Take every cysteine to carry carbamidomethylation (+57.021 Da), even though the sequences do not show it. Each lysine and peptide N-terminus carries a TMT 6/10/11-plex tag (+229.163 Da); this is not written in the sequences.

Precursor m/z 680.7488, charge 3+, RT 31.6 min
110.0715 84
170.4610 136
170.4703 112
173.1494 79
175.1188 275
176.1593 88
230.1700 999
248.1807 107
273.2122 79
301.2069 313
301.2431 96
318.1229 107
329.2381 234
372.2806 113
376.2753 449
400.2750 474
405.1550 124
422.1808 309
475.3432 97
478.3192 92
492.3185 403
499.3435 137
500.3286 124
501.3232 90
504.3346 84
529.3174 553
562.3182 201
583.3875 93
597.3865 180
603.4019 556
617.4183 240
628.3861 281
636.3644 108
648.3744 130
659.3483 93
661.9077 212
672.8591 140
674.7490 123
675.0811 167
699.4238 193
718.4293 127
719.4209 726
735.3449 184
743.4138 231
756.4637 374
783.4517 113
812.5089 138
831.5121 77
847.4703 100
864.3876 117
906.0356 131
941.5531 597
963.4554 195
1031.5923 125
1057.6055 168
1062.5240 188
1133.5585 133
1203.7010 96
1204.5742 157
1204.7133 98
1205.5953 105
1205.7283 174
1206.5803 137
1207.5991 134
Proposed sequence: GLEPKPIEN[Deamidated]GAVK, probability 99%
Molecular formula: C84[13C]12H161N18[15N]3O26; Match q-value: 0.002; Precursor neutral mass: 2039.225 Da
Ion assignments: 230.1700 tag ion, 372.2806 a2, 376.2753 y1, 400.2750 b2, 475.3432 y2, 492.3185 b5 2+, 501.3232 a3, 529.3174 b3, 597.3865 b7 2+, 603.4019 y4, 661.9077 b8 2+, 674.7490 p-H2O 3+, 675.0811 p-H2O 3+ 13C, 699.4238 y9-NH3 2+, 718.4293 y5, 719.4209 b9 2+, 756.4637 y10 2+, 783.4517 b11 2+, 847.4703 y6, 1057.6055 y8

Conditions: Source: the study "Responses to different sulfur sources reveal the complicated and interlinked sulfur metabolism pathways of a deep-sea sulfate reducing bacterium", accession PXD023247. Organism: Oceanidesulfovibrio marinus. Sample conditions: run type: fraction series; strain: CS1; material: cells. Proteolysis was carried out with trypsin. Peptides were fragmented with HCD and the spectra were recorded on Q Exactive Plus.